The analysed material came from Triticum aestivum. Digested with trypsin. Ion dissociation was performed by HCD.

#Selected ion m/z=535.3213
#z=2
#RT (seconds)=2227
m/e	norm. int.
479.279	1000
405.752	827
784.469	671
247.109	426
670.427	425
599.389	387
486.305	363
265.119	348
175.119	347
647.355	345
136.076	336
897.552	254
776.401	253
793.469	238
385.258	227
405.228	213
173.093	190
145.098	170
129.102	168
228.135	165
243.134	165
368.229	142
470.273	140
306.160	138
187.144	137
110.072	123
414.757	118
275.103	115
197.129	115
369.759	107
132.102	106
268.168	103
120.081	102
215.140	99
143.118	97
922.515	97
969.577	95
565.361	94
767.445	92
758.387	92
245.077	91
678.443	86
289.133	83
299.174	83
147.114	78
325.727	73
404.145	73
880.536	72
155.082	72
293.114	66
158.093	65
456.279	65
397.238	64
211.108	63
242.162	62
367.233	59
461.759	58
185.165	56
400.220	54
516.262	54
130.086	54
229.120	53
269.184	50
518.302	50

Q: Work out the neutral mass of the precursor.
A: Taking the proton mass 1.00728 off the m/z and then multiplying by 2 gives 1068.628 Da.

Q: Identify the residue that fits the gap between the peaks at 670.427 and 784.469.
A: Gap 114.042: asparagine (N), residue mass 114.043.

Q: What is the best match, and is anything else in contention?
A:
1. ATLNALTPIR, 99%

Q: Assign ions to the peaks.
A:
- 145.098: a2
- 155.082: b2-H2O
- 158.093: y1-NH3
- 173.093: b2
- 175.119: y1
- 268.168: b3-H2O
- 299.174: internal-LNA
- 368.229: y3-NH3
- 385.258: y3
- 400.220: b4
- 486.305: y4
- 599.389: y5
- 670.427: y6
- 767.445: y7-NH3
- 784.469: y7
- 897.552: y8

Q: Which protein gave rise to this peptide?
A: isoleucine--tRNA ligase (LOC123145743, A0A3B6QLD2), residues 181 to 190.

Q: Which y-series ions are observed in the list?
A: y1, y3, y4, y5, y6, y7 and y8.